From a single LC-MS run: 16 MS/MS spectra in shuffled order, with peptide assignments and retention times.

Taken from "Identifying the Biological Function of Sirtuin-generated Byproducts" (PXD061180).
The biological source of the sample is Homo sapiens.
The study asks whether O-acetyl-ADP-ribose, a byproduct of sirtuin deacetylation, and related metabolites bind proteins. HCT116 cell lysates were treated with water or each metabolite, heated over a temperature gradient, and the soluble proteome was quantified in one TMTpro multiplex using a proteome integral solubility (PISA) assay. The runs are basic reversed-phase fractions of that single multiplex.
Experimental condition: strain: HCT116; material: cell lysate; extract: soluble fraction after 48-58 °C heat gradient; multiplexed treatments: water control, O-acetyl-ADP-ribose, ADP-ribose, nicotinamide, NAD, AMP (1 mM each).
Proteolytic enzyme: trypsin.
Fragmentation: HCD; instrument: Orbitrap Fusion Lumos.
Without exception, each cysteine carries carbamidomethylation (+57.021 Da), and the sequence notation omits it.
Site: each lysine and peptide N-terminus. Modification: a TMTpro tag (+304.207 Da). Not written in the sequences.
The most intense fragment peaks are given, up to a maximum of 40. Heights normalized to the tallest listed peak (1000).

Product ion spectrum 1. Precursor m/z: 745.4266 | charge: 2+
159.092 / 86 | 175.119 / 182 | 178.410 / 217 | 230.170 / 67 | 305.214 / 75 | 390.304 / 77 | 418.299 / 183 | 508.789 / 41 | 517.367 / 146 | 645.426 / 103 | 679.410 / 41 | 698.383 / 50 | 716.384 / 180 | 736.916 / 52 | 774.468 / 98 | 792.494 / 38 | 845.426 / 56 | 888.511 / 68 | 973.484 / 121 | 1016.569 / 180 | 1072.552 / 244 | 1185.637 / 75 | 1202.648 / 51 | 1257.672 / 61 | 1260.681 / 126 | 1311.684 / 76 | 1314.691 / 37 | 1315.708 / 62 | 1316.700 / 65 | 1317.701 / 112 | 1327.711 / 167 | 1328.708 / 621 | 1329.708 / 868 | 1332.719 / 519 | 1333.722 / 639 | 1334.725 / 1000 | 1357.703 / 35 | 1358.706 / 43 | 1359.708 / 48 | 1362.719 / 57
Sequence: LVQENQWLR, probability 99%
Interpreted peaks:
immonium W: 159.092
y1: 175.119
intact tag: 305.214
a1: 390.304
b1: 418.299
b2: 517.367
b3: 645.426
y5: 716.384
parent-17^2: 736.916
b4: 774.468
y6: 845.426
b5: 888.511
y7: 973.484
b6: 1016.569
y8: 1072.552
b7: 1202.648
Eluted at 43.5 min

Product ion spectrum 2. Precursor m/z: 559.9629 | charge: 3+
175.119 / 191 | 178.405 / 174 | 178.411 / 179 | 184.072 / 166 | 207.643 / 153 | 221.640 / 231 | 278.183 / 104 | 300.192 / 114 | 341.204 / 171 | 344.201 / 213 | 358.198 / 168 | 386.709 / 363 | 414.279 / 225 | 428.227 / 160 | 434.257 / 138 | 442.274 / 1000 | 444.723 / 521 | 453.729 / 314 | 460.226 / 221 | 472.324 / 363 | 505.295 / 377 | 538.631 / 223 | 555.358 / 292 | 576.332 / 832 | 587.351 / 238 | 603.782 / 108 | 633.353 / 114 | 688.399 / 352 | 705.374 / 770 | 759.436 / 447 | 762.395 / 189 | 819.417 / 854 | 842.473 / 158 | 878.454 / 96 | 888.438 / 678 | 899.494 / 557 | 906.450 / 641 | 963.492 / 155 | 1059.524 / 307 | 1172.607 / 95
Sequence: HLCGM[Oxidation]ATDLALR, probability 99%
Interpreted peaks:
y1: 175.119
b1^2: 221.640
b2^2: 278.183
b3^2: 358.198
b4^2: 386.709
a1: 414.279
b1: 442.274
b5^2: 460.226
y4: 472.324
parent-64^3: 538.631
b2: 555.358
y5: 587.351
b8^2: 603.782
y6: 688.399
y7: 759.436
y8-64: 842.473
y9-64: 899.494
y9: 963.492
y10-64: 1059.524
y11-64: 1172.607
Eluted at 20.4 min

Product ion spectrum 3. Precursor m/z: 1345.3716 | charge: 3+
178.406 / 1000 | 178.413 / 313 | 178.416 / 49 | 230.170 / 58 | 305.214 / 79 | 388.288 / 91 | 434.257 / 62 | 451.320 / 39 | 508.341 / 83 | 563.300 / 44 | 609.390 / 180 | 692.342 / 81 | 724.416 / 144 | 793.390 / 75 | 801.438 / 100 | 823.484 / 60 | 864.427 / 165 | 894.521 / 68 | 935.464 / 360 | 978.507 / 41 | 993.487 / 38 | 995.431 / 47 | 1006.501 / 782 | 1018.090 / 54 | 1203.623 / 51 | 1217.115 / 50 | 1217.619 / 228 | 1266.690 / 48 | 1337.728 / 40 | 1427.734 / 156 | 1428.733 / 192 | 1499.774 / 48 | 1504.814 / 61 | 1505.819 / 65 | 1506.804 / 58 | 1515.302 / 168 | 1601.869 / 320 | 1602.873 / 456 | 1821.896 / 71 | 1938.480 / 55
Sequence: EEETAAAPPVEEGEEQKPPAAEELAVDTGK, probability 99%
Interpreted peaks:
intact tag: 305.214
b1: 434.257
y1: 451.320
y2: 508.341
b2: 563.300
y3: 609.390
b3: 692.342
y4: 724.416
b4: 793.390
y13^2: 801.438
y5: 823.484
b5: 864.427
y6: 894.521
b6: 935.464
a7: 978.507
b7: 1006.501
b17^2: 1217.115
y12: 1504.814
y12 isotope: 1505.819
y13: 1601.869
y13 isotope: 1602.873
Eluted at 48.1 min

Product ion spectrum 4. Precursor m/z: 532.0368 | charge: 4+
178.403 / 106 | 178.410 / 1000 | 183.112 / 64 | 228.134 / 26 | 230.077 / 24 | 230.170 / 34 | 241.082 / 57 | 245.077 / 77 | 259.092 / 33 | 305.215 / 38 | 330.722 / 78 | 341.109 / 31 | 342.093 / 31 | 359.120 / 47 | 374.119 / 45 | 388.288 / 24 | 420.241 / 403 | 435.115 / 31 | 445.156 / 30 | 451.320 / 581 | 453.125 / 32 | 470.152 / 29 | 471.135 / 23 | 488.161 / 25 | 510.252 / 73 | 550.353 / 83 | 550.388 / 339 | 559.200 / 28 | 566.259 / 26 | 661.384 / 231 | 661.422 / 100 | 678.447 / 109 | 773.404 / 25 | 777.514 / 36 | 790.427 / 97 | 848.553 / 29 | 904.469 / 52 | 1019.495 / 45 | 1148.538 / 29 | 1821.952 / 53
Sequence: DIQENDEEAVQVK, probability 99%
Interpreted peaks:
VQ internal: 228.134
ND internal: 230.077
EE-18 internal: 241.082
DE internal: 245.077
EE internal: 259.092
intact tag: 305.215
END-18 internal: 341.109
END internal: 359.120
DEE internal: 374.119
b1: 420.241
DEEA internal: 445.156
y1: 451.320
ENDE internal: 488.161
y2: 550.388
b3: 661.384
y3-17: 661.422
y3: 678.447
b4-17: 773.404
y4: 777.514
b4: 790.427
y5: 848.553
b5: 904.469
b6: 1019.495
b7: 1148.538
Eluted at 88.5 min

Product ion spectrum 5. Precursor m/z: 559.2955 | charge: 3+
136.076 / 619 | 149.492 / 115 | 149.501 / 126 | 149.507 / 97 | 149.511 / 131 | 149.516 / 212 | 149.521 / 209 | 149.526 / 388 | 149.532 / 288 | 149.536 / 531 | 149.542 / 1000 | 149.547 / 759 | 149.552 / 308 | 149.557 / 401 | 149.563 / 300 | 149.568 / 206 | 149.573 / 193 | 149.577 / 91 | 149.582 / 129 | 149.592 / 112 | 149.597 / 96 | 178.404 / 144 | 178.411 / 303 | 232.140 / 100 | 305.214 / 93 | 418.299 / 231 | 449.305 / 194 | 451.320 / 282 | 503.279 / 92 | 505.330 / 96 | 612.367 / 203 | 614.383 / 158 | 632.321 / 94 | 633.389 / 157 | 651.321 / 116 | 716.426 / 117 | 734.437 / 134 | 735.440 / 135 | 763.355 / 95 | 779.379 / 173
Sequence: ISQTYQQQYGR, probability 99%
Interpreted peaks:
immonium Y: 136.076
y2: 232.140
intact tag: 305.214
b1: 418.299
b2: 505.330
b3: 633.389
y5: 651.321
b4-18: 716.426
b4: 734.437
y6: 779.379
Eluted at 13.6 min

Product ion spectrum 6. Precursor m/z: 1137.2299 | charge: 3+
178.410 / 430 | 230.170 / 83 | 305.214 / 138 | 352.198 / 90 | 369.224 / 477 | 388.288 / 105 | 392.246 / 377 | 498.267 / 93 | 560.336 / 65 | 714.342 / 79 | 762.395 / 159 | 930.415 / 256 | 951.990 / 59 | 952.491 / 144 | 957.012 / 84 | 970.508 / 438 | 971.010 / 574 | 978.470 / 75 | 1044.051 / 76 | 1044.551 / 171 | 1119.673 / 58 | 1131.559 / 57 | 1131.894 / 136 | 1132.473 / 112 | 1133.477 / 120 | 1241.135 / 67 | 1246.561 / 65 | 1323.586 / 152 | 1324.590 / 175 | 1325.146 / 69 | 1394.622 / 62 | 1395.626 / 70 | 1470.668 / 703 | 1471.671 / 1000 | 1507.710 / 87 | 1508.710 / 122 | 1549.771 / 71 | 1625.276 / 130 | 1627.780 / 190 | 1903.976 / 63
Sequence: SPASDSETEDALKPQISDSESEEPPR, probability 99%
Interpreted peaks:
intact tag: 305.214
y3-17: 352.198
y3: 369.224
b1: 392.246
y4: 498.267
b3: 560.336
y6: 714.342
b5: 762.395
y8: 930.415
y14^2: 951.990
b13^2: 970.508
b13^2 isotope: 971.010
b7: 978.470
y16^2: 1044.051
y16^2 isotope: 1044.551
parent-17^3: 1131.559
parent-17^3 isotope: 1131.894
y10: 1132.473
y10 isotope: 1133.477
b10: 1323.586
b10 isotope: 1324.590
b11: 1394.622
b11 isotope: 1395.626
y13: 1470.668
y13 isotope: 1471.671
b12: 1507.710
b12 isotope: 1508.710
Eluted at 26.8 min

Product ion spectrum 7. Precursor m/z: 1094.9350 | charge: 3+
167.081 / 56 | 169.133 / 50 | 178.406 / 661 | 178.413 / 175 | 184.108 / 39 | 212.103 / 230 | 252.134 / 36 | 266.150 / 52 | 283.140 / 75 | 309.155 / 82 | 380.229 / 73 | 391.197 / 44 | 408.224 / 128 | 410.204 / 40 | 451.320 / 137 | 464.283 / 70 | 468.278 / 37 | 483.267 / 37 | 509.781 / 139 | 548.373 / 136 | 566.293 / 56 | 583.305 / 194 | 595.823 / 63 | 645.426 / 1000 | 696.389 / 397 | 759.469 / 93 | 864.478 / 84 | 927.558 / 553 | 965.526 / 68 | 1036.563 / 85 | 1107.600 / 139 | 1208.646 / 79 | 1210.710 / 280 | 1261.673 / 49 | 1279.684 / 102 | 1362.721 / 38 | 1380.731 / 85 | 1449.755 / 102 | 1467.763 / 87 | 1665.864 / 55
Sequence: YDIPATAATATSPTPNPVPSVPANPPK, probability 99%
Interpreted peaks:
PN-28 internal: 184.108
PN internal: 212.103
PAN internal: 283.140
PNP internal: 309.155
PNPV internal: 408.224
PTPN internal: 410.204
y1: 451.320
y6^2: 464.283
b1: 468.278
y2: 548.373
PSVPAN internal: 566.293
b2: 583.305
y3: 645.426
b3: 696.389
y4: 759.469
b5: 864.478
y6: 927.558
b6: 965.526
b7: 1036.563
b8: 1107.600
b9: 1208.646
y9: 1210.710
b10-18: 1261.673
b10: 1279.684
b11-18: 1362.721
b11: 1380.731
b12-18: 1449.755
b12: 1467.763
b14: 1665.864
Eluted at 62.0 min

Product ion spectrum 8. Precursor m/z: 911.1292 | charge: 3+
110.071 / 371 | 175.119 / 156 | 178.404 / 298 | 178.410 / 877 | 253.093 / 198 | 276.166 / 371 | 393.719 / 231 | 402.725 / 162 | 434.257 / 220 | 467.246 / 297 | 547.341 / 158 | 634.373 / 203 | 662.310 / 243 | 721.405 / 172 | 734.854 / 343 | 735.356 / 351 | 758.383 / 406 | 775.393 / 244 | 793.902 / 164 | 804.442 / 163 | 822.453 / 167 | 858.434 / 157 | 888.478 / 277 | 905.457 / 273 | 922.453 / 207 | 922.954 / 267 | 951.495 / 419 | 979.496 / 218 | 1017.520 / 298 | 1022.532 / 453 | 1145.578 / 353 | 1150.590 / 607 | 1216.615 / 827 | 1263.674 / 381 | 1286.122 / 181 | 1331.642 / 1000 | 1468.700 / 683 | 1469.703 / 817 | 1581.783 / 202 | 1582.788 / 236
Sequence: ELSSTEAQLHDAQELLQEETR, probability 99%
Interpreted peaks:
immonium H: 110.071
y1: 175.119
HD internal: 253.093
y2: 276.166
b1: 434.257
b2: 547.341
b3: 634.373
y5: 662.310
b4: 721.405
y12^2: 734.854
y12^2 isotope: 735.356
b11^2: 758.383
y6: 775.393
b12^2: 793.902
b5-18: 804.442
b5: 822.453
y7: 888.478
parent-17^3: 905.457
b14^2: 922.453
b14^2 isotope: 922.954
b6: 951.495
y8: 1017.520
b7: 1022.532
y9: 1145.578
b8: 1150.590
y10: 1216.615
b9: 1263.674
y11: 1331.642
y12: 1468.700
y12 isotope: 1469.703
y13: 1581.783
y13 isotope: 1582.788
Eluted at 69.1 min

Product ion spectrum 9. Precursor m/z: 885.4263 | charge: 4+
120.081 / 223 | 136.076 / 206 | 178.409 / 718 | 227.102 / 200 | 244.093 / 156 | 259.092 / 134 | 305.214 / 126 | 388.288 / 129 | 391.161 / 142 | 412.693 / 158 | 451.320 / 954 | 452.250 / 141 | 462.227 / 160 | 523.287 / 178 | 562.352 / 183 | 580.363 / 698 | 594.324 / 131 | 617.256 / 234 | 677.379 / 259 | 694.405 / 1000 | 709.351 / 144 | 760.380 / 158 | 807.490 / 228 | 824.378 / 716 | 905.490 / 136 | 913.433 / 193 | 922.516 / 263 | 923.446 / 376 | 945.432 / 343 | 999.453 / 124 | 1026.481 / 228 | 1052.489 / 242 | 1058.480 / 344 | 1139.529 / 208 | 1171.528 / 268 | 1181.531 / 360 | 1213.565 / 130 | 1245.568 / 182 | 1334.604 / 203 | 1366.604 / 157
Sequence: M[Oxidation]AADDVEEYM[Oxidation]IERPEPEFQDLNEK, probability 99%
Interpreted peaks:
immonium F: 120.081
immonium Y: 136.076
PE internal: 227.102
QD internal: 244.093
EE internal: 259.092
intact tag: 305.214
FQD internal: 391.161
y1: 451.320
b1: 452.250
b2: 523.287
y2-18: 562.352
y2: 580.363
b3: 594.324
PEFQD internal: 617.256
y3-17: 677.379
y3: 694.405
b4: 709.351
b5-64: 760.380
y4: 807.490
b5: 824.378
y5-17: 905.490
y5: 922.516
b6: 923.446
b13^2: 945.432
b7: 1052.489
b15^2: 1058.480
b17^2: 1171.528
b8: 1181.531
b20^2: 1366.604
Eluted at 49.6 min

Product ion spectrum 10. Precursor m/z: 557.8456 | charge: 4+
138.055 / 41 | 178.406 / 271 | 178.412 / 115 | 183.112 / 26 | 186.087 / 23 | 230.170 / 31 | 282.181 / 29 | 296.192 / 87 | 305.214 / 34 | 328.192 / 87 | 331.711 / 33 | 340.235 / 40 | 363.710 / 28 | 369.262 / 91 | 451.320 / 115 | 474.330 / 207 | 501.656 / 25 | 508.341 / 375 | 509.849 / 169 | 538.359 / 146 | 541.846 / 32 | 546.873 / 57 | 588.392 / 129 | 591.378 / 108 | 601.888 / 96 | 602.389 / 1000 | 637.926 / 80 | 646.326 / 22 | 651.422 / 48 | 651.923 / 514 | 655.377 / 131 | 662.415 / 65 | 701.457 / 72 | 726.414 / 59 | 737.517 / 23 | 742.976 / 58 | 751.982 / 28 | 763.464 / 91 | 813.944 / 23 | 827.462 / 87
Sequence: KPIAGQVVTAM[Oxidation]GK, probability 99%
Interpreted peaks:
GQ internal: 186.087
PIA internal: 282.181
y3-64^2: 296.192
intact tag: 305.214
y3^2: 328.192
y4-64^2: 331.711
y4^2: 363.710
b1^2: 369.262
y1: 451.320
b3^2: 474.330
y2: 508.341
b4^2: 509.849
b5^2: 538.359
parent-64^4: 541.846
y3-64: 591.378
b6^2: 602.389
b7^2: 651.923
y3: 655.377
y4-64: 662.415
b8^2: 701.457
y4: 726.414
b1: 737.517
b9-18^2: 742.976
b9^2: 751.982
y5-64: 763.464
y5: 827.462
Eluted at 24.7 min

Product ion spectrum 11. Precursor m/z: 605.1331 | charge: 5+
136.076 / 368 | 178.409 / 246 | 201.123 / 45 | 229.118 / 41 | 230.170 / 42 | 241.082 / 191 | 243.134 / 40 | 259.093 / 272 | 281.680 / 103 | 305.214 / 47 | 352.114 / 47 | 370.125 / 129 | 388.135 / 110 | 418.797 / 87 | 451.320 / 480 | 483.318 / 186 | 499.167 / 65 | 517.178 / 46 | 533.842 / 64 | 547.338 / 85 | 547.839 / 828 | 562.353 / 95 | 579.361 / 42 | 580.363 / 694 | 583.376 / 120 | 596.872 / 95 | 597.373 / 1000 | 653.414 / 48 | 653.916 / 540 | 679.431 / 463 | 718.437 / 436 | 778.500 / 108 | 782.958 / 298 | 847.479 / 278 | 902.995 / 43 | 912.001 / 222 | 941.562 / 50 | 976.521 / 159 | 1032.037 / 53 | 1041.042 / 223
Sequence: KVEEVLEEEEEEYVVEK, probability 99%
Interpreted peaks:
immonium Y: 136.076
VE-28 internal: 201.123
VE internal: 229.118
EE-18 internal: 241.082
LE internal: 243.134
EE internal: 259.093
y2-18^2: 281.680
intact tag: 305.214
EEE-18 internal: 370.125
EEE internal: 388.135
b2^2: 418.797
y1: 451.320
b3^2: 483.318
EEEE internal: 517.178
b4^2: 547.839
y2-18: 562.353
y2: 580.363
b5^2: 597.373
b6^2: 653.916
y3: 679.431
b7^2: 718.437
y4: 778.500
b8^2: 782.958
b9^2: 847.479
b10-18^2: 902.995
b10^2: 912.001
y5: 941.562
b11^2: 976.521
b12-18^2: 1032.037
b12^2: 1041.042
Eluted at 73.3 min

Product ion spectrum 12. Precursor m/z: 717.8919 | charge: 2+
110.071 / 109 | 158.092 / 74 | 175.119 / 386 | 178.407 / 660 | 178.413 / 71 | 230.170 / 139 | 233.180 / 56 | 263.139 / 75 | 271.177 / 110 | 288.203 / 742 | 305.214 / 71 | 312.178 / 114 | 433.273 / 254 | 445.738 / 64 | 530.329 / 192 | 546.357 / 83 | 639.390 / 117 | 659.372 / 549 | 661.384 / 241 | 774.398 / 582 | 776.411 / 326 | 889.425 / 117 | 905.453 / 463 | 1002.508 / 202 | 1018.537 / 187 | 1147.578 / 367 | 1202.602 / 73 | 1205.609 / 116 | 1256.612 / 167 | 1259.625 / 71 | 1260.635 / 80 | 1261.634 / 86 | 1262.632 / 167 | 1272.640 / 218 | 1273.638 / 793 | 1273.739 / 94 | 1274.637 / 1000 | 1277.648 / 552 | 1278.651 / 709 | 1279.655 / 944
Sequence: QLDDEIELR, probability 99%
Interpreted peaks:
y1-17: 158.092
y1: 175.119
y2-17: 271.177
y2: 288.203
intact tag: 305.214
b1: 433.273
y4: 530.329
b2: 546.357
y5: 659.372
b3: 661.384
y6: 774.398
b4: 776.411
y7: 889.425
b5: 905.453
y8: 1002.508
b6: 1018.537
b7: 1147.578
Eluted at 32.0 min

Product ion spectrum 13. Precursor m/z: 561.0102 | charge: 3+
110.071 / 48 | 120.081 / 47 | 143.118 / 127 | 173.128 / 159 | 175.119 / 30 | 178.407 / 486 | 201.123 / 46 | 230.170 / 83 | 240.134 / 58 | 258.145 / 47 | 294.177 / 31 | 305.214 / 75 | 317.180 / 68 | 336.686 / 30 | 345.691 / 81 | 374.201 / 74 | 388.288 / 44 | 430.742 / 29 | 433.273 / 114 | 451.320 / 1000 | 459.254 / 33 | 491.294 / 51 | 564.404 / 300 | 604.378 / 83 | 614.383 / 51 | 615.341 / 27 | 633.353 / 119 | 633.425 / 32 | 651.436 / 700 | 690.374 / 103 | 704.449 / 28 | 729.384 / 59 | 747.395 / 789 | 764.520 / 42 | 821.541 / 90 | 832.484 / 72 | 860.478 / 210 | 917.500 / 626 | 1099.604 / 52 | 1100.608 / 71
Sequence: QEAGGLGISIK, probability 99%
Interpreted peaks:
IS-28 internal: 173.128
IS internal: 201.123
GIS-18 internal: 240.134
GIS internal: 258.145
intact tag: 305.214
b1: 433.273
y1: 451.320
y2: 564.404
b3-18: 615.341
b3: 633.353
y3-18: 633.425
y3: 651.436
b4: 690.374
b5-18: 729.384
b5: 747.395
y4: 764.520
y5: 821.541
a6: 832.484
b6: 860.478
b7: 917.500
b9-18: 1099.604
Eluted at 44.6 min

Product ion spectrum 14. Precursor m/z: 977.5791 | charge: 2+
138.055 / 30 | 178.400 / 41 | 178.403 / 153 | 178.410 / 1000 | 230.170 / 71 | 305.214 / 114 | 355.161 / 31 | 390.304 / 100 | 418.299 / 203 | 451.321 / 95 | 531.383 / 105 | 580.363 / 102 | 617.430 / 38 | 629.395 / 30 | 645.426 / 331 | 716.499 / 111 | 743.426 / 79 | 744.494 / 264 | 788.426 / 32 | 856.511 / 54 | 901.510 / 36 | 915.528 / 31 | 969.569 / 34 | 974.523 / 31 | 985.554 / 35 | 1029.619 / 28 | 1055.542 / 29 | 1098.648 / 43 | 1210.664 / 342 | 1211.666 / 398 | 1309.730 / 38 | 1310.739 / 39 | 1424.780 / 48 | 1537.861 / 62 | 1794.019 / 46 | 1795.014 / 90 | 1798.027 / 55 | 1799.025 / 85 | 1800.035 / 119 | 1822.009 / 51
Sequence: ILNVPQELYEK, probability 99%
Interpreted peaks:
intact tag: 305.214
PQE internal: 355.161
a1: 390.304
b1: 418.299
y1: 451.321
b2: 531.383
y2: 580.363
a3: 617.430
b3: 645.426
a4: 716.499
y3: 743.426
b4: 744.494
y4: 856.511
y5: 985.554
b7: 1098.648
y7: 1210.664
y7 isotope: 1211.666
y8: 1309.730
y8 isotope: 1310.739
Eluted at 79.6 min

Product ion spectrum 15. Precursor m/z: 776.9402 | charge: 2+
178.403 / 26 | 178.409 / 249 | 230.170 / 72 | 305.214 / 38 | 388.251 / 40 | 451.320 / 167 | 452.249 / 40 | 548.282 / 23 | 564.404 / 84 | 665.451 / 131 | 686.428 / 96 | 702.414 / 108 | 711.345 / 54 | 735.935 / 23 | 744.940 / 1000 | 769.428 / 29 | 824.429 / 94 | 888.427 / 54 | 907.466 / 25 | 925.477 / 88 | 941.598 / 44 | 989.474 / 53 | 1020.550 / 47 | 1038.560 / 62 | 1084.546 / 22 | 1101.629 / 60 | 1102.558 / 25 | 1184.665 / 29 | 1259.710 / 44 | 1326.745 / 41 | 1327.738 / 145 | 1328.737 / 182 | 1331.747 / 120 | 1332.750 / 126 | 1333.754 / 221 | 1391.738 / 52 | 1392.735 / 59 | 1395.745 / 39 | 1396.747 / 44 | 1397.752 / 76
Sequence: M[Oxidation]CYLTIK, probability 98%
Interpreted peaks:
intact tag: 305.214
y1: 451.320
b1: 452.249
b2-64: 548.282
y2: 564.404
y3: 665.451
b3-64: 711.345
parent-64^2: 744.940
b4-64: 824.429
b4: 888.427
b5-64: 925.477
y5: 941.598
b5: 989.474
b6-64: 1038.560
b6-18: 1084.546
y6: 1101.629
b6: 1102.558
Eluted at 35.3 min

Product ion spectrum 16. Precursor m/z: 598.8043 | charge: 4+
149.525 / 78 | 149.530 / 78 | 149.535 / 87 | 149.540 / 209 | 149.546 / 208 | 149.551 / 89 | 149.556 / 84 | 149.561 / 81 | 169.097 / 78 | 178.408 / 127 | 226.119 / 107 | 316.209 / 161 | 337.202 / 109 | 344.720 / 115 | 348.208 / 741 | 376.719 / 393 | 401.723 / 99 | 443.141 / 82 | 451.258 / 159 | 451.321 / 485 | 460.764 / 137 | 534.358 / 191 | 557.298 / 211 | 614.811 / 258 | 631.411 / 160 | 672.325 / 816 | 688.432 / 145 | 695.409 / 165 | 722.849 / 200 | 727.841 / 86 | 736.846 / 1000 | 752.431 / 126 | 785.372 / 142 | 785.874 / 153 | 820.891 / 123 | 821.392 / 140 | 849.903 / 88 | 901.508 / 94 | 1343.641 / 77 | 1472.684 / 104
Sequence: RPDEVPDDDEPAGPM[Oxidation]K, probability 99%
Interpreted peaks:
PA internal: 169.097
PAG internal: 226.119
y3-64^2: 316.209
b3^2: 337.202
y4-64^2: 344.720
y3^2: 348.208
y4^2: 376.719
b4^2: 401.723
PDDD internal: 443.141
b5^2: 451.258
y1: 451.321
y6^2: 460.764
y2-64: 534.358
b7^2: 557.298
b8^2: 614.811
y3-64: 631.411
b9^2: 672.325
y4-64: 688.432
y3: 695.409
b10-18^2: 727.841
b10^2: 736.846
y4: 752.431
b11^2: 785.372
b11^2 isotope: 785.874
b12^2: 820.891
b12^2 isotope: 821.392
b5: 901.508
b9: 1343.641
b10: 1472.684
Eluted at 13.9 min